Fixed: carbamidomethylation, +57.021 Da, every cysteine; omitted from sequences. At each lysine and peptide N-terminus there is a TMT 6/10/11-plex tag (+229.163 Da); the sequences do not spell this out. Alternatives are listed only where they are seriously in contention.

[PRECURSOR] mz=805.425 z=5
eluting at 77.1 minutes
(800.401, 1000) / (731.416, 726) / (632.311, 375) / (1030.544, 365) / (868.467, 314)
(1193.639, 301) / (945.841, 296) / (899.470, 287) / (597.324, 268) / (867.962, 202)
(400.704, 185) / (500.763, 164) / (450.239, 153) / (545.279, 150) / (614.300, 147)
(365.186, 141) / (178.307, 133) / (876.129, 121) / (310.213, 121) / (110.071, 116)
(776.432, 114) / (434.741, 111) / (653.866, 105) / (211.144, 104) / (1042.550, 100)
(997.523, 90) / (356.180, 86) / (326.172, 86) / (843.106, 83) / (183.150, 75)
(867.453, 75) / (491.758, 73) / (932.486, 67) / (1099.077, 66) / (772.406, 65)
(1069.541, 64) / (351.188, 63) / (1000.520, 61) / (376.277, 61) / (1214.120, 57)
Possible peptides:
* AEDSPAVTSTPLVVTEHPVEPTTELPVEHPEEK - 99%
Formula: C172[13C]8H286N40[15N]2O61
Monoisotopic mass: 4022.0778 Da
Matched intensity: 79%
Bond coverage: 17 of 32
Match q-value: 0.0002
Source protein: Dehydrin COR47 (COR47, P31168)
Organism: Arabidopsis thaliana
Precursor neutral mass: 4022.089 Da
Residues the ladder does not order: A1-D3, P5-A6, S9-T10, P11-V14, T15-E16, P18-V19, P21-E24, P26-V27, P30-E32
Explained peaks:
  376.277 y1+
  731.416 y4+
  868.467 y5+
  434.741 y5++
  997.523 y6+
  1193.639 y8+
  597.324 y8++
  653.866 y9++
  867.962 y13++
  932.486 y14++
  1030.544 y16++
  1099.077 y17++
  1214.120 y19++
  945.841 y23+++
  545.279 b3+
  632.311 b4+
  800.401 b6+
  899.470 b7+
  1000.520 b8+
  614.300 b4-H2O+
  1069.541 b9-H2O+
  772.406 a6+
  183.150 int. PL-CO
  211.144 int. PL
  310.213 int. PLV
  326.172 int. PVE
  110.071 immonium H

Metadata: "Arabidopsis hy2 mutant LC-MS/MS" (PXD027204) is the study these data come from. Species of origin: Arabidopsis thaliana. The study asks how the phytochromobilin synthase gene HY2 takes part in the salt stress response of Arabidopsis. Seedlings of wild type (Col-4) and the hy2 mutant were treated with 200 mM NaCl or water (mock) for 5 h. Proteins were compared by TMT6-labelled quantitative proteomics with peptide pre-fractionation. The sample: strain: Col-4; material: seedlings; genotype: wild type; medium: half-strength Murashige and Skoog, 1% sucrose, agar; fraction: 5. Protein digestion was performed with trypsin. Note that the data were acquired on Orbitrap Fusion Lumos with HCD fragmentation.